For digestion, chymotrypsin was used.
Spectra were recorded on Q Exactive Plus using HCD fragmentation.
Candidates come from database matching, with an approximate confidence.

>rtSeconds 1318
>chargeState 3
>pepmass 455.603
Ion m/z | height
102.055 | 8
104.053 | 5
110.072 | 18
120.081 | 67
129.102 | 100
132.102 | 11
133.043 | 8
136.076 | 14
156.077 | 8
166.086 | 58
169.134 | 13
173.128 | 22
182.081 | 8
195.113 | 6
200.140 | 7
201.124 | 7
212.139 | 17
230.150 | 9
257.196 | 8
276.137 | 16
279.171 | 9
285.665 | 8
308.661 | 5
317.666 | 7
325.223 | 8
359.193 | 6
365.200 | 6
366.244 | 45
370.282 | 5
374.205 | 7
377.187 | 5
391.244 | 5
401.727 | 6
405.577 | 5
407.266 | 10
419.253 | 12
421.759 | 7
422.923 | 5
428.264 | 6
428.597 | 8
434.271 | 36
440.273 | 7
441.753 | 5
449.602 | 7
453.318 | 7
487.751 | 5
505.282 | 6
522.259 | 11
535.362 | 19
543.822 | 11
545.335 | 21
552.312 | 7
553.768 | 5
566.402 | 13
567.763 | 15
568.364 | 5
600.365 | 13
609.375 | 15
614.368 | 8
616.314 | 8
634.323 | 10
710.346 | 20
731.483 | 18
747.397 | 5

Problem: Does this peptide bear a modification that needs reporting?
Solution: Yes, list oxidation on M1.

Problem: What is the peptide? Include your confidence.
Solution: {"M[Oxidation]KTKEPVKKIF": "99%"}

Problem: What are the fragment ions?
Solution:
- Imm-E, 102.055
- Imm-M, 104.053
- Imm-F, 120.081
- y1, 166.086
- b2-CH4SO, 212.139
- int(KT), 230.150
- int(KK), 257.196
- b2, 276.137
- y2, 279.171
- b5-H2O^2, 308.661
- b5^2, 317.666
- int(PVK), 325.223
- int(TKE), 359.193
- y6^2, 366.244
- int(KKI), 370.282
- b3, 377.187
- y3, 407.266
- y7-H2O^2, 421.759
- prec-CH4SO^3, 434.271
- prec-H2O^3, 449.602
- int(PVKK), 453.318
- b4, 505.282
- y4, 535.362
- b9^2, 543.822
- y9^2, 545.335
- int(PVKKI), 566.402
- b10^2, 600.365
- b5-H2O, 616.314
- b5, 634.323
- y6, 731.483

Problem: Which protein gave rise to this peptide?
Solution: Heterogeneous nuclear ribonucleoprotein D0 (HNRNPD, Q14103), residues 175 to 185.